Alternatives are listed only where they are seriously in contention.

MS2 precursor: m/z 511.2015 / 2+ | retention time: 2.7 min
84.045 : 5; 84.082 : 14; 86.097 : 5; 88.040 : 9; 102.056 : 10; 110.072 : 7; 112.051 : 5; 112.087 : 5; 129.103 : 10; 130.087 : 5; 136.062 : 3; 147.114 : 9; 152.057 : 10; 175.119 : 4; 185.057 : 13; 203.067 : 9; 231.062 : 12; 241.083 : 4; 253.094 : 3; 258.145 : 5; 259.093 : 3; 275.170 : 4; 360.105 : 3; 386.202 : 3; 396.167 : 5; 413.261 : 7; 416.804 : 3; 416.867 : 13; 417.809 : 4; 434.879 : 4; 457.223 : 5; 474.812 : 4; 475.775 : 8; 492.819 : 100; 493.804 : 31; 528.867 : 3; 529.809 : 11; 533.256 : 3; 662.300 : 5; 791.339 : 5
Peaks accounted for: 84.045 = imm(E-H2O), 84.082 = imm(K-NH3), 88.040 = a1+, 102.056 = imm(E), 129.103 = y1-H2O+, 130.087 = y1-NH3+, 147.114 = y1+, 203.067 = a2+, 231.062 = b2+, 258.145 = y2-NH3+, 275.170 = y2+, 360.105 = b3+, 386.202 = y3-H2O+, 396.167 = y6++, 533.256 = y4+, 662.300 = y5+, 791.339 = y6+
Proposed peptide: DDEEEEQK [high]
PTMs: none
Error: +0.1 ppm
Bond coverage: 5 of 7
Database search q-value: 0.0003
From protein: Beta-catenin-like protein 1 (CTNNBL1, Q8WYA6)
Protein positions: 20-27
Species: Homo sapiens
Observed mass: 1020.388 Da
Order not shown by the fragments: none

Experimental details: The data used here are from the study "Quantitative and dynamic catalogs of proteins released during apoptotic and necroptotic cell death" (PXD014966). organism=Homo sapiens. Sample details: time: 1 h; method: label-free. Proteolysis was carried out with trypsin. Tandem mass spectra were obtained by HCD.